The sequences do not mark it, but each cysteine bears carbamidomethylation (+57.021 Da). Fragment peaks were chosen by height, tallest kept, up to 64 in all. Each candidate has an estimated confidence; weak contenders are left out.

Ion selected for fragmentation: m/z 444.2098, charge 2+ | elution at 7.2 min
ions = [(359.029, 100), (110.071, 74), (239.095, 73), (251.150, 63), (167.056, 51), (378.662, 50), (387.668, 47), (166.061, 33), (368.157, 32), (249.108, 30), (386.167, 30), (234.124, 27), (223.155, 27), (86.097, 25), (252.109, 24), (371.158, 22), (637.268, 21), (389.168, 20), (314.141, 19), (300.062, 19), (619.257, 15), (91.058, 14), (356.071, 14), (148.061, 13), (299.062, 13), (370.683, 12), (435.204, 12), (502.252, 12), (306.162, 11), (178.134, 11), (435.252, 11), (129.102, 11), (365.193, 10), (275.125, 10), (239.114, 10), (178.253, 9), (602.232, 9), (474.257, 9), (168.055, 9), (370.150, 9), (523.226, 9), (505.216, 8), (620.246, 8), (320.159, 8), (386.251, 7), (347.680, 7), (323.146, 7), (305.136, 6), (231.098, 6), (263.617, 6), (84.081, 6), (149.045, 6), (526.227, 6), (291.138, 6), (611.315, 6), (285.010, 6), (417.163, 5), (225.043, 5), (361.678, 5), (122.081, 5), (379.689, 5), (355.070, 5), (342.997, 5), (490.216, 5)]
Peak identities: 148.061 y1 +E, 249.108 y2 +T, 386.167 y3 +H, 523.226 y4 +H, 637.268 y5 +N, 387.668 y6++ +H, 251.150 b2 +LH, 365.193 b3 +N, 502.252 b4 +H, 320.159 b5++ +H, 370.683 b6++ +T, 231.098 y2-H2O, 368.157 y3-H2O, 505.216 y4-H2O, 619.257 y5-H2O, 620.246 y5-NH3, 378.662 y6-H2O++, 361.678 b6-H2O++, 223.155 a2, 474.257 a4, 435.204 prec-H2O++, 239.114 HT internal, 252.109 HN internal, 275.125 HH internal, 389.168 HNH internal, 490.216 NHHT internal, 526.227 HNHH internal, 86.097 imm(L/I), 110.071 imm(H)
Peptide call: LHNHHTE
Assignment confidence: secure, 99%
Also possible: none found
Modifications: none; Formula: C37H54N14O12; Theoretical neutral mass: 886.4046 Da; Bonds covered: 6 of 6; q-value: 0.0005; Peptide ends: one end was not made by the enzyme; Stretches of unproven order: none

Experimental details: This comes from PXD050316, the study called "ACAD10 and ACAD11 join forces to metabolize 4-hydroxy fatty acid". Organism(s): Homo sapiens. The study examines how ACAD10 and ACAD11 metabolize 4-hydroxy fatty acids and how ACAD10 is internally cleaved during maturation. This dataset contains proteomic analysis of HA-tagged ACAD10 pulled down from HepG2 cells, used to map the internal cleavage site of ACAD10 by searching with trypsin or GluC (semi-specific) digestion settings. Sample conditions: material: cell lysate affinity pull-down; extract: anti-HA pull-down. The peptides come from proteins digested with Glu-C. Instrument used: Orbitrap Fusion Lumos. Fragmentation used: HCD.